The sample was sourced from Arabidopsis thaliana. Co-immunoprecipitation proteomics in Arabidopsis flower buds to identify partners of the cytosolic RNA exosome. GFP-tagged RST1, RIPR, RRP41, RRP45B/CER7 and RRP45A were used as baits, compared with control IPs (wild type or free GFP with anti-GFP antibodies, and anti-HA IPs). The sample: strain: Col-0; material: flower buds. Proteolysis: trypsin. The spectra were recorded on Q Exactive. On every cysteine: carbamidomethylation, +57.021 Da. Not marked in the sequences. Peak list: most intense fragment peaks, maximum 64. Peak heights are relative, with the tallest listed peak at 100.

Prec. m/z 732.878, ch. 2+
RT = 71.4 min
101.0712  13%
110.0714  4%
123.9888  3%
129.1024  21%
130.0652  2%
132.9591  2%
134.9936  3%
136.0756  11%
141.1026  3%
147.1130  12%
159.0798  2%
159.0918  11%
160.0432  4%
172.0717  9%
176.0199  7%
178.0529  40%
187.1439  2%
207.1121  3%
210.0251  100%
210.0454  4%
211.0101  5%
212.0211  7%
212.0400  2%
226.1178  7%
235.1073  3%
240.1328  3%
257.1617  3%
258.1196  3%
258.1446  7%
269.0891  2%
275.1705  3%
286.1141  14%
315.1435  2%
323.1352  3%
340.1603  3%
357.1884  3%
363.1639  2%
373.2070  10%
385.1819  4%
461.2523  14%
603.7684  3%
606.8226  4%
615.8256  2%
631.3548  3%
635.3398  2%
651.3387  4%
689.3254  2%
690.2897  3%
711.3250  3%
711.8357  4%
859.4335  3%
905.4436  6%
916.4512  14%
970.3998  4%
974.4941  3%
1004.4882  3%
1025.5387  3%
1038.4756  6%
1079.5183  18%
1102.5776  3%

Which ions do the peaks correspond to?
Imm-Q 101.0712, y1-H2O 129.1024, Imm-Y 136.0756, y1 147.1130, Imm-W 159.0918, a2 207.1121, b2 235.1073, y2-H2O 257.1617, y2-NH3 258.1446, y2 275.1705, int. AVW 357.1884, b3 363.1639, y3 461.2523, y10-H2O^2 606.8226, y10^2 615.8256, y5 631.3548, y11^2 651.3387, b8 905.4436, y8 974.4941, b9 1004.4882, y9 1102.5776

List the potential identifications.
{"YAQKDDIAVWQK": "99%"}

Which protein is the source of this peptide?
Probable methyltransferase PMT20 (At1g31850, Q9C6S7), residues 338 to 349 (other genes whose proteins hold it: 4).

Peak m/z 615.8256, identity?
Ion y10^2 is the peak at m/z 615.8256: the last 10 residues (QKDDIAVWQK), charge 2+.